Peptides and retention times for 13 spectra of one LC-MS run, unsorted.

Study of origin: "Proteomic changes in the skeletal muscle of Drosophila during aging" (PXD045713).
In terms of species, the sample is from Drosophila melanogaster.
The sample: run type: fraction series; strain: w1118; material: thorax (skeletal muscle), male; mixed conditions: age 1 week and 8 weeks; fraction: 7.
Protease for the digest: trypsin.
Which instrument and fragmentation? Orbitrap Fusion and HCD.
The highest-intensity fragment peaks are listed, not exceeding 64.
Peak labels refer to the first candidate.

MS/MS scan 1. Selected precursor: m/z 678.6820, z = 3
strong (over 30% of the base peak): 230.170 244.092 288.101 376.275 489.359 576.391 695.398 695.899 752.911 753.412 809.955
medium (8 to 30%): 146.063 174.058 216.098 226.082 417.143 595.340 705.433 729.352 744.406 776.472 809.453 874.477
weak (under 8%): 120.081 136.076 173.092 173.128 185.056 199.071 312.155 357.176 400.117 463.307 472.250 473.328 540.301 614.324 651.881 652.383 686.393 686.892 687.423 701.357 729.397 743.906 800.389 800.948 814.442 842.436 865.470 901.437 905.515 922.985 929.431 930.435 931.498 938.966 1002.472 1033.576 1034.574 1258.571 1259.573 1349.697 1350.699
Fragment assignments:
  376.275 y1
  489.359 y2
  576.391 y3
  705.433 y4
  776.472 y5
  905.515 y6
  1033.576 y7
  595.340 y8^2+
  651.881 y9^2+
  695.398 y10^2+
  752.911 y11^2+
  809.453 y12^2+
  174.058 b1
  288.101 b2
  417.143 b3
  1258.571 b10
  687.423 y4-H2O
  686.393 y10-H2O^2+
  743.906 y11-H2O^2+
  400.117 b3-NH3
  146.063 a1
  216.098 internal-NE-CO
  226.082 internal-NE-H2O
  244.092 internal-NE
  357.176 internal-NEL
  472.250 internal-DSLR
  230.170 whole tag
  652.383 y9^2+ M+1
  686.892 y10-H2O^2+ M+1
  695.899 y10^2+ M+1
  744.406 y11-H2O^2+ M+1
  753.412 y11^2+ M+1
  809.955 y12^2+ M+1
  1034.574 y7 M+1
  1259.573 b10 M+1
Best hit: [Acetyl]-MNELDSLRQEAESLK[TMT6plex]
Est. probability: 0.99
Competing matches: n/a
Eluted at 106.9 min

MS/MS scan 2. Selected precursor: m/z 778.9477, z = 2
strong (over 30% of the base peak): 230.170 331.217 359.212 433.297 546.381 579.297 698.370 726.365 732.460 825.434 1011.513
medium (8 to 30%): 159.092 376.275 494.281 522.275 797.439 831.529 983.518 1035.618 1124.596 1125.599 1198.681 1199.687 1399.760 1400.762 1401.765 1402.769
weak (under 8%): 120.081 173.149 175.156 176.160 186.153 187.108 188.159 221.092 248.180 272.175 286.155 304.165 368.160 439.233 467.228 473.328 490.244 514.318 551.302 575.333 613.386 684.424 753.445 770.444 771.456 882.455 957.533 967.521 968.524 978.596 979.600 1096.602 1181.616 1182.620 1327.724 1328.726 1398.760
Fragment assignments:
  376.275 y1
  433.297 y2
  546.381 y3
  732.460 y4
  831.529 y5
  978.596 y6
  1035.618 y7
  1198.681 y8
  359.212 b1
  522.275 b2
  579.297 b3
  726.365 b4
  825.434 b5
  1011.513 b6
  1124.596 b7
  1181.616 b8
  331.217 a1
  494.281 a2
  551.302 a3
  698.370 a4
  797.439 a5
  983.518 a6
  1096.602 a7
  221.092 internal-YG
  286.155 internal-VW
  304.165 internal-GFV
  368.160 internal-YGF
  467.228 internal-YGFV
  490.244 internal-GFVW
  120.081 imm F
  159.092 imm W
  230.170 whole tag
  979.600 y6 M+1
  1125.599 b7 M+1
  1182.620 b8 M+1
  1199.687 y8 M+1
Best hit: [TMT6plex]-EYGFVWIGK[TMT6plex]
Est. probability: 0.99
Competing matches: n/a
Eluted at 105.2 min

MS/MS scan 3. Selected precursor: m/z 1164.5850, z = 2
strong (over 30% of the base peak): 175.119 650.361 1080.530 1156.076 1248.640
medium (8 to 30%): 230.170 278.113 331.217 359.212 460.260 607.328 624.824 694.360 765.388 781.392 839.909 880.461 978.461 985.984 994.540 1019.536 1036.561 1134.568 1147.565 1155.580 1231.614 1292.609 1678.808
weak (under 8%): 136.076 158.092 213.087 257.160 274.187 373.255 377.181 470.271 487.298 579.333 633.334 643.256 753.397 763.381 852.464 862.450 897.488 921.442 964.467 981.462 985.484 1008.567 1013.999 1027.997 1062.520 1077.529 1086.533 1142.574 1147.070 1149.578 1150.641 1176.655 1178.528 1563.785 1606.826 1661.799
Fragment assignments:
  175.119 y1
  274.187 y2
  373.255 y3
  487.298 y4
  650.361 y5
  765.388 y6
  981.462 y8
  1080.530 y9
  1292.609 y11
  985.484 y17^2+
  359.212 b1
  460.260 b2
  607.328 b3
  694.360 b4
  781.392 b5
  880.461 b6
  1036.561 b7
  1248.640 b9
  624.824 b9^2+
  1563.785 b12
  1678.808 b13
  839.909 b13^2+
  921.442 b14^2+
  978.461 b15^2+
  1027.997 b16^2+
  1077.529 b17^2+
  158.092 y1-NH3
  257.160 y2-NH3
  470.271 y4-NH3
  633.334 y5-NH3
  1062.520 y9-H2O
  1178.528 y10-NH3
  763.381 b5-H2O
  862.450 b6-H2O
  1019.536 b7-NH3
  1231.614 b9-NH3
  331.217 a1
  579.333 a3
  753.397 a5
  852.464 a6
  1008.567 a7
  1155.580 prec-H2O^2+
  1156.076 prec-NH3^2+
  213.087 internal-PD
  278.113 internal-YN
  377.181 internal-YNV
  643.256 internal-PDVSED
  136.076 imm Y
  230.170 whole tag
  985.984 y17^2+ M+1
Best hit: [TMT6plex]-ETFSSVRPDVSEDYNVVR
Est. probability: 0.99
Competing matches: n/a
Eluted at 57.4 min

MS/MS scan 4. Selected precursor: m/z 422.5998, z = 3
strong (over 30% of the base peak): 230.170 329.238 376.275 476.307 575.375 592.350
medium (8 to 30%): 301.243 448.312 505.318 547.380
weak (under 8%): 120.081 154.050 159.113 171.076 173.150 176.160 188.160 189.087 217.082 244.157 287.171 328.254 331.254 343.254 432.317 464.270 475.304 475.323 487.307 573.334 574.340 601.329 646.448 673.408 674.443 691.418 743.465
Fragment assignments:
  376.275 y1
  505.318 y2
  592.350 y3
  691.418 y4
  329.238 b1
  476.307 b2
  575.375 b3
  674.443 b4
  487.307 y2-H2O
  244.157 y2-H2O^2+
  574.340 y3-H2O
  673.408 y4-H2O
  743.465 b5-H2O
  301.243 a1
  448.312 a2
  547.380 a3
  646.448 a4
  189.087 internal-SE-CO
  217.082 internal-SE
  120.081 imm F
  230.170 whole tag
Best hit: [TMT6plex]-VFVVSEK[TMT6plex]
Est. probability: 0.99
Competing matches: n/a
Eluted at 67.8 min

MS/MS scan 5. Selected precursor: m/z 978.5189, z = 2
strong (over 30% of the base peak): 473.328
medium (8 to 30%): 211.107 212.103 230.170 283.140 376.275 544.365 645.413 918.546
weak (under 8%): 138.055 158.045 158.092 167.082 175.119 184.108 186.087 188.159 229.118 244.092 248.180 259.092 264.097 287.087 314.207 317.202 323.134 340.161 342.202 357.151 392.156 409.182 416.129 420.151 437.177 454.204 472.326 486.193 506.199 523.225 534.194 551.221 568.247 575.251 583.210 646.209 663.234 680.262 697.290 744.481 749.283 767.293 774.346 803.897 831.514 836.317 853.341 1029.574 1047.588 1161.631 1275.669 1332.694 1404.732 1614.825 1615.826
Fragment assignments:
  376.275 y1
  473.328 y2
  544.365 y3
  645.413 y4
  744.481 y5
  831.514 y6
  918.546 y7
  1047.588 y8
  1161.631 y9
  1275.669 y10
  1332.694 y11
  1614.825 y14
  229.118 b2
  342.202 b3
  1029.574 y8-H2O
  211.107 b2-H2O
  314.207 a3
  158.092 internal-NA-CO
  184.108 internal-PN-CO
  186.087 internal-NA
  212.103 internal-PN
  244.092 internal-NE
  283.140 internal-PNA
  340.161 internal-PNAG
  357.151 internal-NAGN
  454.204 internal-PNAGN
  568.247 internal-PNAGNN
  230.170 whole tag
  1615.826 y14 M+1
Best hit: [Acetyl]-SVLPNAGNNESSVTAPK[TMT6plex]
Est. probability: 0.99
Competing matches: n/a
Eluted at 59.3 min

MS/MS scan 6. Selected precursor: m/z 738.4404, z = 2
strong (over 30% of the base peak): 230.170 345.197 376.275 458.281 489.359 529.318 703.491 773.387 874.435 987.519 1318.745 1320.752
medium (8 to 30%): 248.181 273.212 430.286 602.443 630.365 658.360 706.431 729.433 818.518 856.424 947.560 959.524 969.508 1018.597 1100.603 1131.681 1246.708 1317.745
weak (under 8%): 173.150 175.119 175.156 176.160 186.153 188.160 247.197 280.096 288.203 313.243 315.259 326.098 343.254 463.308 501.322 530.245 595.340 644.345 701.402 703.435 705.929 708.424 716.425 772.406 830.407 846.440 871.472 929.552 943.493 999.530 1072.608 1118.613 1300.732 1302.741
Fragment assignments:
  376.275 y1
  489.359 y2
  602.443 y3
  703.491 y4
  818.518 y5
  947.560 y6
  1018.597 y7
  1131.681 y8
  345.197 b1
  458.281 b2
  529.318 b3
  658.360 b4
  773.387 b5
  874.435 b6
  987.519 b7
  1100.603 b8
  929.552 y6-H2O
  856.424 b6-H2O
  969.508 b7-H2O
  430.286 a2
  501.322 a3
  630.365 a4
  846.440 a6
  959.524 a7
  1072.608 a8
  729.433 prec-H2O^2+
  230.170 whole tag
Best hit: [TMT6plex]-DLAEDTLIK[TMT6plex]
Est. probability: 0.99
Competing matches: n/a
Eluted at 72.4 min

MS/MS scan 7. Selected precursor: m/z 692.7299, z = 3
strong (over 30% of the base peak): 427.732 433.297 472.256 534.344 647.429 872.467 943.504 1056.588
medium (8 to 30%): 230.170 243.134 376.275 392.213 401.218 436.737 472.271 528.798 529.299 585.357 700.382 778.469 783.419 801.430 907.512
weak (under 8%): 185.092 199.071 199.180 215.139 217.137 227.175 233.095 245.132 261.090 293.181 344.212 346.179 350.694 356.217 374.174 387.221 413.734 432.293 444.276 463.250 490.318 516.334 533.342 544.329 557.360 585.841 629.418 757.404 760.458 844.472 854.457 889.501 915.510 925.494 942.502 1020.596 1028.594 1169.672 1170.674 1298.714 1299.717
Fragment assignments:
  376.275 y1
  433.297 y2
  534.344 y3
  647.429 y4
  778.469 y5
  907.512 y6
  1020.596 y7
  344.212 b1
  472.271 b2
  585.357 b3
  700.382 b4
  801.430 b5
  872.467 b6
  943.504 b7
  1056.588 b8
  1169.672 b9
  1298.714 b10
  516.334 y3-H2O
  629.418 y4-H2O
  760.458 y5-H2O
  889.501 y6-H2O
  783.419 b5-H2O
  854.457 b6-H2O
  925.494 b7-H2O
  444.276 a2
  557.360 a3
  844.472 a6
  915.510 a7
  1028.594 a8
  199.180 internal-LI-CO
  215.139 internal-LT
  217.137 internal-ML-CO
  227.175 internal-LI
  233.095 internal-EM-CO
  243.134 internal-IE
  245.132 internal-ML
  261.090 internal-EM
  346.179 internal-MLT
  356.217 internal-LIE
  374.174 internal-IEM
  230.170 whole tag
  1170.674 b9 M+1
  1299.717 b10 M+1
Best hit: [TMT6plex]-NQIDTAALIEMLTGK[TMT6plex]
Est. probability: 0.99
Competing matches: n/a
Eluted at 143.3 min

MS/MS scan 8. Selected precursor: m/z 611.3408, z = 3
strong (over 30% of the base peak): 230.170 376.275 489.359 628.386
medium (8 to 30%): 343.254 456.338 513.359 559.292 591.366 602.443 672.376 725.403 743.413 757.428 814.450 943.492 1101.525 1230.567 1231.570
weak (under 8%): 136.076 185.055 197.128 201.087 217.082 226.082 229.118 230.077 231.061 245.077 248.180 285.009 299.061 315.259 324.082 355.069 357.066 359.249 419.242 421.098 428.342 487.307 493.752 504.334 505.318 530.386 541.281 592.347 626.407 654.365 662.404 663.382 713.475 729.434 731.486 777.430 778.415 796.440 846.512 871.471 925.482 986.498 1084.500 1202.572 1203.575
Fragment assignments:
  376.275 y1
  489.359 y2
  602.443 y3
  731.486 y4
  846.512 y5
  343.254 b1
  456.338 b2
  513.359 b3
  628.386 b4
  757.428 b5
  871.471 b6
  986.498 b7
  1101.525 b8
  1230.567 b9
  359.249 y1-NH3
  713.475 y4-H2O
  1084.500 b8-NH3
  315.259 a1
  428.342 a2
  729.434 a5
  1202.572 a9
  217.082 internal-DE-CO
  230.077 internal-ND
  231.061 internal-DD
  245.077 internal-DE
  230.170 whole tag
  1203.575 a9 M+1
  1231.570 b9 M+1
Best hit: [TMT6plex]-LLGDENDDELLK[TMT6plex]
Est. probability: 0.99
Competing matches: n/a
Eluted at 87.7 min

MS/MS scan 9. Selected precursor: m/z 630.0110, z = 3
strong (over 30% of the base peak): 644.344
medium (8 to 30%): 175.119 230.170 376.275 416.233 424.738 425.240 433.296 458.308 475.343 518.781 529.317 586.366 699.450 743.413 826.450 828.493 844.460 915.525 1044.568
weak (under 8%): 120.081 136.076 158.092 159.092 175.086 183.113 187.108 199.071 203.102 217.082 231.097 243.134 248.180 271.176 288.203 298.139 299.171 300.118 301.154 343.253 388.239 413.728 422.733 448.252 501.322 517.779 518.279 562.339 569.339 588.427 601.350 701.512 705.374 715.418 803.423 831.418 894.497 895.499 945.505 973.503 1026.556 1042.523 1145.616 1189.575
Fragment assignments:
  175.119 y1
  288.203 y2
  458.308 y4
  586.366 y5
  699.450 y6
  828.493 y7
  915.525 y8
  1044.568 y9
  1145.616 y10
  416.233 b2
  529.317 b3
  644.344 b4
  743.413 b5
  844.460 b6
  973.503 b7
  1189.575 b9
  158.092 y1-NH3
  271.176 y2-NH3
  569.339 y5-NH3
  1026.556 y9-H2O
  826.450 b6-H2O
  1042.523 b8-H2O
  388.239 a2
  501.322 a3
  715.418 a5
  945.505 a7
  199.071 internal-ES-H2O
  203.102 internal-TE-CO
  217.082 internal-ES
  231.097 internal-TE
  243.134 internal-EI
  299.171 internal-LQG
  230.170 whole tag
Best hit: [TMT6plex]-GEIDVTESELQGLLR
Est. probability: 0.99
Competing matches: n/a
Eluted at 107.6 min

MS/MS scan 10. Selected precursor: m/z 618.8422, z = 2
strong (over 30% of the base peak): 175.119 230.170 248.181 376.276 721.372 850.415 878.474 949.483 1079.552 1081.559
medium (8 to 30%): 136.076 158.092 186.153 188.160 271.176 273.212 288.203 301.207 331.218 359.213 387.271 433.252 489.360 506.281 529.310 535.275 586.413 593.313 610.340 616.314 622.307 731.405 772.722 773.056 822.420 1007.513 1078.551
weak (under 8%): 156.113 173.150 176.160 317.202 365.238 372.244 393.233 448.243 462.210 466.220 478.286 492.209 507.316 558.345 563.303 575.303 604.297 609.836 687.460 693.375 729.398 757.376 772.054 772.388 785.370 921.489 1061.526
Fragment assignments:
  175.119 y1
  288.203 y2
  387.271 y3
  731.405 y6
  878.474 y7
  359.213 b1
  506.281 b2
  593.313 b3
  721.372 b4
  850.415 b5
  949.483 b6
  158.092 y1-NH3
  271.176 y2-NH3
  575.303 b3-H2O
  331.218 a1
  478.286 a2
  693.375 a4
  822.420 a5
  921.489 a6
  609.836 prec-H2O^2+
  492.209 internal-FSQE
  230.170 whole tag
Best hit: [TMT6plex]-EFSQEVIR
Est. probability: 0.99
Competing matches: n/a
Eluted at 45.1 min

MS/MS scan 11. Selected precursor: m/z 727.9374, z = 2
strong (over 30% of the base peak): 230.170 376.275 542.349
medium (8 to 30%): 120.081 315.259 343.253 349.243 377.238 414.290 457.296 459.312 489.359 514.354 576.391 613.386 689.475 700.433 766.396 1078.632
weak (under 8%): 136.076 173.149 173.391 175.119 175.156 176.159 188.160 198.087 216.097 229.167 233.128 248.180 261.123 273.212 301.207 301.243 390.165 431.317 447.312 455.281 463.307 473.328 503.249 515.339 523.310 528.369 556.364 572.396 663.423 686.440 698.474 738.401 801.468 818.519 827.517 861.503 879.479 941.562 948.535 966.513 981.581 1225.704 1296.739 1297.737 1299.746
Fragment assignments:
  376.275 y1
  489.359 y2
  576.391 y3
  689.475 y4
  818.519 y5
  981.581 y6
  1078.632 y7
  377.238 b1
  766.396 b4
  879.479 b5
  966.513 b6
  349.243 a1
  738.401 a4
  390.165 internal-PYE
  503.249 internal-PYEL
  120.081 imm F
  136.076 imm Y
  230.170 whole tag
Best hit: [TMT6plex]-FPYELSIK[TMT6plex]
Est. probability: 0.99
Competing matches: n/a
Eluted at 100.4 min

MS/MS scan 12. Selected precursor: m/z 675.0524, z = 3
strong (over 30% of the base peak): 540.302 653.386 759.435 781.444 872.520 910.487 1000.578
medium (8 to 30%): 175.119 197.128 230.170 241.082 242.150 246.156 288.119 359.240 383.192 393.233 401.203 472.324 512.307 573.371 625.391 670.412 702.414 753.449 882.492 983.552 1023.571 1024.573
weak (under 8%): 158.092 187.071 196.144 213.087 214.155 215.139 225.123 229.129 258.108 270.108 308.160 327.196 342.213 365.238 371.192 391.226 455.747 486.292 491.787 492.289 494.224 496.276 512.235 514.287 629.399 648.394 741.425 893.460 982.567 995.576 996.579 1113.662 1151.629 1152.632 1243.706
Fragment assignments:
  175.119 y1
  246.156 y2
  359.240 y3
  472.324 y4
  573.371 y5
  702.414 y6
  759.435 y7
  872.520 y8
  1000.578 y9
  1113.662 y10
  393.233 b1
  540.302 b2
  653.386 b3
  781.444 b4
  910.487 b5
  1023.571 b6
  1151.629 b7
  158.092 y1-NH3
  229.129 y2-NH3
  342.213 y3-NH3
  741.425 y7-H2O
  982.567 y9-H2O
  983.552 y9-NH3
  491.787 y9-H2O^2+
  893.460 b5-NH3
  365.238 a1
  512.307 a2
  625.391 a3
  753.449 a4
  882.492 a5
  995.576 a6
  187.071 internal-GE
  197.128 internal-TL-H2O
  214.155 internal-LQ-CO
  215.139 internal-TL
  242.150 internal-LQ
  258.108 internal-QE
  270.108 internal-GET-H2O
  288.119 internal-GET
  371.192 internal-LQE
  401.203 internal-LGET
  230.170 whole tag
  492.289 y9-H2O^2+ M+1
  996.579 a6 M+1
  1024.573 b6 M+1
  1152.632 b7 M+1
Best hit: [TMT6plex]-YFLQEIQLGETLIAR
Est. probability: 0.99
Competing matches: n/a
Eluted at 140.3 min

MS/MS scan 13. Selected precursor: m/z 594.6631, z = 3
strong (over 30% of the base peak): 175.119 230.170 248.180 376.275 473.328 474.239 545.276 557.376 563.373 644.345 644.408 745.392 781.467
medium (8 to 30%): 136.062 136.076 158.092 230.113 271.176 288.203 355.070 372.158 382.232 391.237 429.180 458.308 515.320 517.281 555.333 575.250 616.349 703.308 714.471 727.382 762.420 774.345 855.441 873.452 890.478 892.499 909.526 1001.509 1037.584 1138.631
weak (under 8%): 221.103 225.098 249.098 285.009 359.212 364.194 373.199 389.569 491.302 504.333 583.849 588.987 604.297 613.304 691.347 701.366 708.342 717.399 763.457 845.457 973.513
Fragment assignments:
  175.119 y1
  288.203 y2
  458.308 y4
  557.376 y5
  644.408 y6
  781.467 y7
  391.237 y7^2+
  909.526 y8
  1037.584 y9
  1138.631 y10
  359.212 b1
  474.239 b2
  545.276 b3
  644.345 b4
  745.392 b5
  873.452 b6
  1001.509 b7
  613.304 b9^2+
  691.347 b11^2+
  158.092 y1-NH3
  271.176 y2-NH3
  763.457 y7-H2O
  382.232 y7-H2O^2+
  892.499 y8-NH3
  727.382 b5-H2O
  855.441 b6-H2O
  604.297 b9-H2O^2+
  517.281 a3
  616.349 a4
  717.399 a5
  845.457 a6
  973.513 a7
  588.987 prec-NH3^3+
  225.098 internal-HS
  230.113 internal-TQ
  230.170 whole tag
Best hit: [TMT6plex]-EDAVTQQHSVGLLR
Est. probability: 0.99
Competing matches: n/a
Eluted at 41.2 min